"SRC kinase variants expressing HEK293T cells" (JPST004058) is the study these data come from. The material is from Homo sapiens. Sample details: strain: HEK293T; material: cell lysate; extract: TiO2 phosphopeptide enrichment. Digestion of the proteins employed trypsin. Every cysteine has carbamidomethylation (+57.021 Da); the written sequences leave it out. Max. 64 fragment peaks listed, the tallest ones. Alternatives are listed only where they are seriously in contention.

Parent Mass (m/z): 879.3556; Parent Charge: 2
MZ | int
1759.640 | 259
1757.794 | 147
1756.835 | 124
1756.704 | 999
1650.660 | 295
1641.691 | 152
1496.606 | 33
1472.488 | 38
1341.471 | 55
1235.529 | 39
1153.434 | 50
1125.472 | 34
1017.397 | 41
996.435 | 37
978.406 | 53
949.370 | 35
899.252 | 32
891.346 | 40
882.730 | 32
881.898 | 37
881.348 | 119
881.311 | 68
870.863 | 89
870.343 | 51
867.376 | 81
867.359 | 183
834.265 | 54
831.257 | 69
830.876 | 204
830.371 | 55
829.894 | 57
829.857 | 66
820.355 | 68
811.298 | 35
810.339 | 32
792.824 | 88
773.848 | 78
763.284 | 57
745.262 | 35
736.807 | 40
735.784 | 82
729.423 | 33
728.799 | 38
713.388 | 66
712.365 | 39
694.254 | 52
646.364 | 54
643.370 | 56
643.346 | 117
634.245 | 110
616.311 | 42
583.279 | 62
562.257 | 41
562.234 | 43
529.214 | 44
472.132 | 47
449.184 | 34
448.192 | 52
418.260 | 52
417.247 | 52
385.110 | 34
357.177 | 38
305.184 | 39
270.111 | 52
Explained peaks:
* 417.247 = y3
* 643.346 = y5
* 810.339 = y6
* 867.359 = y7
* 735.784 = y12 2+
* 448.192 = b4
* 634.245 = b6
* 763.284 = b7
* 891.346 = b8
* 1341.471 = b12
* 712.365 = y6-H3PO4
* 978.406 = y8-NH3
* 1017.397 = b10-H3PO4
* 830.371 = precursor-H3PO4 2+
* 870.343 = precursor-H2O 2+
Possible peptides:
  SSLCGEEQGS(+79.97)PEELR (99%)
PTMs: phosphorylation on S10
Molecular formula: C66H109N20O32PS
Error: -0.5 ppm
Bond coverage: 8 of 14
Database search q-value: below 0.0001
Species: Homo sapiens
Measured neutral mass: 1756.697 Da